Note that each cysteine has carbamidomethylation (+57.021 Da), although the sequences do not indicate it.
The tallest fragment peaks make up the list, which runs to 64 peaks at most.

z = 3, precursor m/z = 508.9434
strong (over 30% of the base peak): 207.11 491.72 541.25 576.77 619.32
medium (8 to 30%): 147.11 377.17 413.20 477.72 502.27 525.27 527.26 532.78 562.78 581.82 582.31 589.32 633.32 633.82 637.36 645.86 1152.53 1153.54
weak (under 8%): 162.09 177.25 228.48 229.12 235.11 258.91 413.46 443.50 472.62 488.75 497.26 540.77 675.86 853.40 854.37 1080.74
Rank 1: SFLIAPWEVAILK with a calcium ion in place of two protons (+37.947 Da) (unlocalised)
Reliability: 0.90
Species: Bdellovibrio bacteriovorus | Neutral mass: 1523.808 Da
Fragment annotation: {"147.11": "y1", "207.11": "a2", "235.11": "b2", "488.75": "y8-NH3(2+)", "497.26": "y8(2+)", "532.78": "y9(2+)", "589.32": "y10(2+)", "637.36": "y11-NH3(2+)", "645.86": "y11(2+)", "1152.53": "b10", "1153.54": "b10 13C"}

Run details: Proteins were subjected to digestion with trypsin. Fragmentation | HCD.